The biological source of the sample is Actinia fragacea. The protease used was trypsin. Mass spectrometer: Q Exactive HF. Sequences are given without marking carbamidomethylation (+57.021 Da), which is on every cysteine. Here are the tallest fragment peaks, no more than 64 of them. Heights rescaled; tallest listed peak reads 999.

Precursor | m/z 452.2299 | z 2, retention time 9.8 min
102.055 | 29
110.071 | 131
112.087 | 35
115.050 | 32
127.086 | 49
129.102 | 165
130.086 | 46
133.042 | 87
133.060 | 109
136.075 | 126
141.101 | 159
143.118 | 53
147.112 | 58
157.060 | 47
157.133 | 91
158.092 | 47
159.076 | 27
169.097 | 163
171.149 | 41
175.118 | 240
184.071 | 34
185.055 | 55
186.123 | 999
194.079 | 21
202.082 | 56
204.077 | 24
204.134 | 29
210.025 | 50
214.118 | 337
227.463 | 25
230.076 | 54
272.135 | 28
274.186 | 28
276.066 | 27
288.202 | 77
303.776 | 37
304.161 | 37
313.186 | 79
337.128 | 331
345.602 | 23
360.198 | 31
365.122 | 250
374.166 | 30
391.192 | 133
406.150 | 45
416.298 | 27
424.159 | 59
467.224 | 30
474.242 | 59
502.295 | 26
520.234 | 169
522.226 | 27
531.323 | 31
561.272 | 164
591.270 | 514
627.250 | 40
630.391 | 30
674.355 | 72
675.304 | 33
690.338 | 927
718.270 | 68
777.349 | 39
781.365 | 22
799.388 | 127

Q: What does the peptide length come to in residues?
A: A total of 8 residues.

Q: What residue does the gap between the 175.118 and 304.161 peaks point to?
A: The observed gap, 129.043, agrees with the residue mass of glutamate (E), 129.043.

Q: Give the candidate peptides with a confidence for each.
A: NVVAESER (99%)

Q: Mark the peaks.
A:
102.06  immonium E
112.09  immonium R-NH3
158.09  y1-NH3
175.12  y1
186.12  a2
214.12  b2
304.16  y2
313.19  b3
374.17  y3-NH3
391.19  y3
520.23  y4
591.27  y5
690.34  y6

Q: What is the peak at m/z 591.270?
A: m/z: 591.270 | Ion: y5 | Description: the last 5 residues (AESER), charge 1+